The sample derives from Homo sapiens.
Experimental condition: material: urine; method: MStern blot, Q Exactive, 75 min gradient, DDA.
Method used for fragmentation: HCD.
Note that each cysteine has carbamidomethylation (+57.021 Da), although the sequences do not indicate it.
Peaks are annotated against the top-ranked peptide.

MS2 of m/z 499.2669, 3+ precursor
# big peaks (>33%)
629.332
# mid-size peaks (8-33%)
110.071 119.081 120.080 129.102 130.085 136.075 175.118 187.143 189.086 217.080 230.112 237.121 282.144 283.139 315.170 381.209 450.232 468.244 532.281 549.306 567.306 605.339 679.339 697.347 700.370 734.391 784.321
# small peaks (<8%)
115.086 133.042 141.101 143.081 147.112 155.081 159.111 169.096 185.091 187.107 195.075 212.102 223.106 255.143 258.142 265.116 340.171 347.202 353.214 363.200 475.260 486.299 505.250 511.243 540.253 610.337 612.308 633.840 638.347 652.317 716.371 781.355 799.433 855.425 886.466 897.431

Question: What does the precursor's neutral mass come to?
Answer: With 1.00728 as the proton mass, (m/z − 1.00728) × 3 = 1494.779 Da.

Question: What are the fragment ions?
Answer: 175.12 y1 +R; 347.20 y3 +TA; 475.26 y4 +Q; 532.28 y5 +G; 629.33 y6 +P; 315.17 y6²⁺; 700.37 y7 +A; 799.43 y8 +V; 886.47 y9 +S; 633.84 y13²⁺; 230.11 b2 +TQ; 511.24 b5 +PPS; 697.35 b7 +VS; 612.31 y6-NH3; 212.10 b2-H2O; 679.34 b7-H2O; 258.14 internal SVA; 282.14 internal PPS; 283.14 internal PGQ; 381.21 internal PPSV; 468.24 internal PPSVS; 567.31 internal PPSVSV

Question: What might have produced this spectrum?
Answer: TQPPSVSVAPGQTAR
Confidence: 0.99

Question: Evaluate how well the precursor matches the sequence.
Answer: The computed m/z is 499.2670; the error is therefore -0.1 ppm.

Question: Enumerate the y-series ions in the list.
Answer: y1, y3, y4, y5, y6, y7, y8, y9 and y13.

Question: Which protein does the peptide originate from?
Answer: Immunoglobulin lambda variable 3-21 (IGLV3-21, P80748), residues 24 to 38.